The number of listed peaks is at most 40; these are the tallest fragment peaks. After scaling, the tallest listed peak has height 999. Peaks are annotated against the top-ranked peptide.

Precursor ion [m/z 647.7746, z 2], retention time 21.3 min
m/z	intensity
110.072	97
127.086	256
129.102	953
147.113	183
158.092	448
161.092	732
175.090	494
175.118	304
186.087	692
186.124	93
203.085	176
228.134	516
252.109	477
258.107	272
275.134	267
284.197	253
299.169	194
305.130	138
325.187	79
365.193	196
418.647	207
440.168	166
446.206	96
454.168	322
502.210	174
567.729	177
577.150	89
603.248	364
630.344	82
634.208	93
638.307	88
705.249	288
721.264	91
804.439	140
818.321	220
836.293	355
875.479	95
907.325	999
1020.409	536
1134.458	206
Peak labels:
161.09 → y2 +AA
275.13 → y3 +N
203.09 → b2 +AM
446.21 → b4 +KD
721.26 → b6 +DC(+57.02)
836.29 → b7 +D
418.65 → b7^2
907.33 → b8 +A
454.17 → b8^2
1020.41 → b9 +L
1134.46 → b10 +N
567.73 → b10^2
603.25 → b11^2 +A
258.11 → y3-17
175.09 → a2
158.09 → internal NA-28
186.09 → internal NA
228.13 → internal LN
299.17 → internal ALN
Candidates:
1. AMKDDC(+57.02)DALNAA - confident, 99%
Formula: C50H83N15O21S2
Share of listed intensity explained: 62%
Bond coverage: 8 of 11
From protein: Uncharacterized protein (PSYICH_LOCUS2983, A0A9P0CMK9)
Residues: 219-230

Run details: This one is from Psylliodes chrysocephalus. Experimental condition: material: whole body, adult females (pool of 4). The protease here was trypsin. The spectra come from Q Exactive, and fragmentation was by HCD.